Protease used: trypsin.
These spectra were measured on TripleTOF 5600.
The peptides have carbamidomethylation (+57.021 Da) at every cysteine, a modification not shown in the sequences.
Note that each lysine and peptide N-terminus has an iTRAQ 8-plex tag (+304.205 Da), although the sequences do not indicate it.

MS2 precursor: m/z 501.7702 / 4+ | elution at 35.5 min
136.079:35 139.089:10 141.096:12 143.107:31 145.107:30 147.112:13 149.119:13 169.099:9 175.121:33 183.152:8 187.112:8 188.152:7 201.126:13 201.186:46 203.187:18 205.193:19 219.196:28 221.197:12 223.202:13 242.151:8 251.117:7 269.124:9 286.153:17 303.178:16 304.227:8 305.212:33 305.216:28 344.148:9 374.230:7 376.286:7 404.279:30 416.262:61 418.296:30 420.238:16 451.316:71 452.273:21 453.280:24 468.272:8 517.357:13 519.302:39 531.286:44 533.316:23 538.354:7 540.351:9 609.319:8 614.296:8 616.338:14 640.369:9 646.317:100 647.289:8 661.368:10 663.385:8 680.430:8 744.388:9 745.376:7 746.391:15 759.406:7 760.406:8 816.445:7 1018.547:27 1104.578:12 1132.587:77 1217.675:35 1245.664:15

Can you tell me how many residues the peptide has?
Peptide length = 14 residues.

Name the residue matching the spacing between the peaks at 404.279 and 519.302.
The difference is 115.023, which corresponds to aspartate (D), residue mass 115.027.

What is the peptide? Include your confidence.
#1 VDVERDNLLDDLQR	0.99

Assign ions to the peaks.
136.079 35 unassigned
139.089 10 unassigned
141.096 12 unassigned
143.107 31 unassigned
145.107 30 unassigned
147.112 13 unassigned
149.119 13 unassigned
169.099 9 unassigned
175.121 33 y1+
183.152 8 unassigned
187.112 8 unassigned
188.152 7 unassigned
201.126 13 unassigned
201.186 46 unassigned
203.187 18 unassigned
205.193 19 unassigned
219.196 28 unassigned
221.197 12 unassigned
223.202 13 unassigned
242.151 8 unassigned
251.117 7 unassigned
269.124 9 unassigned
286.153 17 y2-NH3+
303.178 16 y2+
304.227 8 unassigned
305.212 33 whole tag
305.216 28 unassigned
344.148 9 int DVE
374.230 7 unassigned
376.286 7 a1+
404.279 30 b1+
416.262 61 y3+
418.296 30 unassigned
420.238 16 unassigned
451.316 71 unassigned
452.273 21 unassigned
453.280 24 unassigned
468.272 8 unassigned
517.357 13 unassigned
519.302 39 b2+
531.286 44 y4+
533.316 23 unassigned
538.354 7 unassigned
540.351 9 unassigned
609.319 8 unassigned
614.296 8 unassigned
616.338 14 unassigned
640.369 9 unassigned
646.317 100 y5+
647.289 8 unassigned
661.368 10 unassigned
663.385 8 unassigned
680.430 8 unassigned
744.388 9 unassigned
745.376 7 unassigned
746.391 15 unassigned
759.406 7 y6+
760.406 8 unassigned
816.445 7 unassigned
1018.547 27 b6+
1104.578 12 unassigned
1132.587 77 b7+
1217.675 35 a8+
1245.664 15 b8+

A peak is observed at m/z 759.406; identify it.
m/z: 759.406 | Ion: y6+ | Description: the last 6 residues (LDDLQR), charge 1+

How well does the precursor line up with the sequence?
The calculated m/z comes out at 501.7720, for an error of -3.7 ppm.

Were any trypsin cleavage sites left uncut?
No cut occurred after R5, so the count is 1.

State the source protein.
Desmin (DES, A0ABI7XZW9), residues 220 to 233.